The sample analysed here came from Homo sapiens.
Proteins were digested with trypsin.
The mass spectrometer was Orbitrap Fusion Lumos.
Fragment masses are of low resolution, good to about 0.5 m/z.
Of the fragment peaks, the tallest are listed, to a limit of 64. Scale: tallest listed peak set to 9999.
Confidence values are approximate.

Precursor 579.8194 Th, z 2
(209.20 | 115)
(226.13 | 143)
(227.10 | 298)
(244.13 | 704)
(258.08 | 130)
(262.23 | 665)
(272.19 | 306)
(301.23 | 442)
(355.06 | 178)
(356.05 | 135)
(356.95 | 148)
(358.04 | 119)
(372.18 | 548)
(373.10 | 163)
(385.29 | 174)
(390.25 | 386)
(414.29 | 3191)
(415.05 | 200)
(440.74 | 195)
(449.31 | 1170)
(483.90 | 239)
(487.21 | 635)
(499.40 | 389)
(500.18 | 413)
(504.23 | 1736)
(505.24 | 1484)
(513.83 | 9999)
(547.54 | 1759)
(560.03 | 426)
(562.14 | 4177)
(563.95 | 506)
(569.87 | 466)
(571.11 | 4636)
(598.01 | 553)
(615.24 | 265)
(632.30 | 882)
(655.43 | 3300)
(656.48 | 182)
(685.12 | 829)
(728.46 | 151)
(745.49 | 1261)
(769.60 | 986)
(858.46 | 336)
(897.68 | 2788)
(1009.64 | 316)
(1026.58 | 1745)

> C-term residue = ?
N = asparagine.

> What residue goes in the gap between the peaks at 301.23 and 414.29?
The residue matching the gap of 113.06 is leucine or isoleucine (L/I), residue mass 113.08.

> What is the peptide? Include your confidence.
{"[+229.1629]-AILQNQEN": "confident, 99%"}

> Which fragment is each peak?
y2-H2O (244.13), y2 (262.23), b1 (301.23), y3-H2O (372.18), y3 (390.25), b2 (414.29), y4-NH3 (487.21), a3 (499.40), y4 (504.23), prec-H2O 2+ (571.11), y5-NH3 (615.24), y5 (632.30), b4 (655.43), b4 isotope (656.48), y6 (745.49), b5 (769.60), y7 (858.46), b6 (897.68), b7-NH3 (1009.64), b7 (1026.58)

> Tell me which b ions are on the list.
b1, b2, b4, b5, b6 and b7.

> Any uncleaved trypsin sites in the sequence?
None present.